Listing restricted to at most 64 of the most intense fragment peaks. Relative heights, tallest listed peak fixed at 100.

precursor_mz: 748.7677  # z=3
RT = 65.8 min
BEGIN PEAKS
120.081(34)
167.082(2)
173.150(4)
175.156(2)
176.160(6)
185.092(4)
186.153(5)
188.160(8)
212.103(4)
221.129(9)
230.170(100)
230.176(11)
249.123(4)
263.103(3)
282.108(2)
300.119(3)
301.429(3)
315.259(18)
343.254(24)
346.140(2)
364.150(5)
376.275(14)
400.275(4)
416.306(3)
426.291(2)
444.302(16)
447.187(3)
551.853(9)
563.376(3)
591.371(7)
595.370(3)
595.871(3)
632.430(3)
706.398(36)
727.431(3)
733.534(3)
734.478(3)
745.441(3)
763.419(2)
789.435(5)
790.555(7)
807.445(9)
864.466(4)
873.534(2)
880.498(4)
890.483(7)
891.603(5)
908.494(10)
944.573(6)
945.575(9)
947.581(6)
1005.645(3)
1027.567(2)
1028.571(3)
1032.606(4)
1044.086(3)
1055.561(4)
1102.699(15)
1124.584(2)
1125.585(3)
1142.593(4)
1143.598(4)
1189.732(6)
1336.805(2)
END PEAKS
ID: [TMT6plex]-LTFDTTFSPNTGK[TMT6plex]K[TMT6plex]
Certainty: 99%
Mods: a TMT 6/10/11-plex tag on the N-terminus, a TMT 6/10/11-plex tag on K13 and a TMT 6/10/11-plex tag on K14; Molecular formula: C94[13C]12H169N20[15N]3O29; Calculated monoisotopic mass: 2243.2770 Da; Error: +1.9 ppm; Explained intensity: 81%; Bonds covered: 13 of 13; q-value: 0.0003; Protein: Non-selective voltage-gated ion channel VDAC2 (Vdac2, Q60930); Organism: Mus musculus; Neutral mass: 2243.281 Da; Order not shown by the fragments: none
Fragment annotation: imm. F 120.081, internal-SP-H2O 167.082, internal-SP 185.092, internal-PN 212.103, internal-TF-CO 221.129, tag ion 230.170, internal-TF 249.123, internal-FD 263.103, a1 315.259, b1 343.254, internal-TFD-H2O 346.140, internal-TFD 364.150, y1 376.275, a2 416.306, b2-H2O 426.291, b2 444.302, y6²⁺ 551.853, a3 563.376, b3 591.371, y7²⁺ 595.370, y7²⁺ 13C 595.871, b4 706.398, internal-PNTGK[TMT6plex] 727.431, y2 733.534, b5-H2O 789.435, y3 790.555, b5 807.445, a6 880.498, b6-H2O 890.483, y4 891.603, b6 908.494, y5 1005.645, a7 1027.567, a7 13C 1028.571, b7 1055.561, y6 1102.699, b8-H2O 1124.584, b8-H2O 13C 1125.585, b8 1142.593, b8 13C 1143.598, y7 1189.732, y8 1336.805

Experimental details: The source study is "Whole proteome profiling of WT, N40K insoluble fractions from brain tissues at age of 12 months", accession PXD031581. The sample was taken from Mus musculus. Sample details: run type: fraction series; material: hippocampus; time: 12 months of age; extract: RIPA-insoluble fraction (8 M urea, 2% SDS); tmt mix: wild type and N40K transgenic; fraction: 32. The peptides result from digestion with trypsin. MS instrument: Q Exactive HF | fragmentation: HCD.